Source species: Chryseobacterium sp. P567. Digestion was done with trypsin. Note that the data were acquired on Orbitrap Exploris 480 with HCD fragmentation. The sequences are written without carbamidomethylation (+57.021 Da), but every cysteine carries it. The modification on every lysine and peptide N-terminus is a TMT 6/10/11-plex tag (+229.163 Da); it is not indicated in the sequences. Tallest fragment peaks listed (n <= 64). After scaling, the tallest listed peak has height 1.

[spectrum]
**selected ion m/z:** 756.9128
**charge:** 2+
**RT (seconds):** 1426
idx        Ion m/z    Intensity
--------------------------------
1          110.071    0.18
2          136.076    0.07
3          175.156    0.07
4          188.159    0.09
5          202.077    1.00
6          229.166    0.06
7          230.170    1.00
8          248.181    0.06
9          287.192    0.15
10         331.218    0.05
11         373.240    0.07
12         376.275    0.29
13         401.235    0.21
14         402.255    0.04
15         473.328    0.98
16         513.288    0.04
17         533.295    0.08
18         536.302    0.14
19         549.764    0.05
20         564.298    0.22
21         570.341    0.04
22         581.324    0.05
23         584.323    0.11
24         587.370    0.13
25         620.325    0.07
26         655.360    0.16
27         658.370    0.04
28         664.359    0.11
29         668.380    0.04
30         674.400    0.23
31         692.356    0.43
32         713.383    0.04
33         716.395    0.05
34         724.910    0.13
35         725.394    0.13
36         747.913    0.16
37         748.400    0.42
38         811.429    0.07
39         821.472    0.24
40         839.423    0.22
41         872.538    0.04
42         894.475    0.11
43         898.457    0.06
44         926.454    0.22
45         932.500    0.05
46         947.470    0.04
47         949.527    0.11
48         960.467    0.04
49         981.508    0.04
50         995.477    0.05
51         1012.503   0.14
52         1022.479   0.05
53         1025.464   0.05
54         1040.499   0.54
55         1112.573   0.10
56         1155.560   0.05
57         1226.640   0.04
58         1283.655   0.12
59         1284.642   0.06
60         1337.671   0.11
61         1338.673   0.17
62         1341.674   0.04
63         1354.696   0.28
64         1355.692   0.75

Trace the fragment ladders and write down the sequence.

For the precursor at m/z 756.9128 in charge state 2+, the neutral mass is 1511.811 Da.

y ladder from the C-terminus, baseline water + proton = 19.018:
y1 376.275: +357.257 = K(+229.16)
y2 473.328: +97.053 = P
y3 587.370: +114.042 = N
y4 674.400: +87.030 = S
y5 821.472: +147.072 = F
y6 949.527: +128.055 = Q
y8 1226.640: +277.113 = a gap that fits N + Y (order open)
Spacing between the final y ion and MH+: 286.18 = G with the terminal +229.16

We read the b series from the N-terminus, starting from a proton (1.007):
b1 287.192: +286.185 = G with the terminal +229.16
b2 401.235: +114.043 = N
b3 564.298: +163.063 = Y
b4 692.356: +128.058 = Q
b5 839.423: +147.067 = F
b6 926.454: +87.031 = S
b7 1040.499: +114.045 = N
Beyond the last b ion, up to the whole peptide (MH+, less water): 454.31 = a gap that fits K(+229.16) + P (order open)

The match is GNYQFSNPK (calculated mass 1511.814 Da).

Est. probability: 99%
Peaks accounted for:
- 376.275: y1
- 473.328: y2
- 587.370: y3
- 674.400: y4
- 821.472: y5
- 949.527: y6
- 1226.640: y8
- 287.192: b1
- 401.235: b2
- 564.298: b3
- 692.356: b4
- 839.423: b5
- 926.454: b6
- 1040.499: b7
- 570.341: y3-NH3
- 932.500: y6-NH3
- 1022.479: b7-H2O
- 373.240: a2
- 536.302: a3
- 664.359: a4
- 811.429: a5
- 898.457: a6
- 1012.503: a7
- 747.913: parent-H2O 2+
- 748.400: parent-NH3 2+
- 136.076: Y immonium
- 230.170: whole tag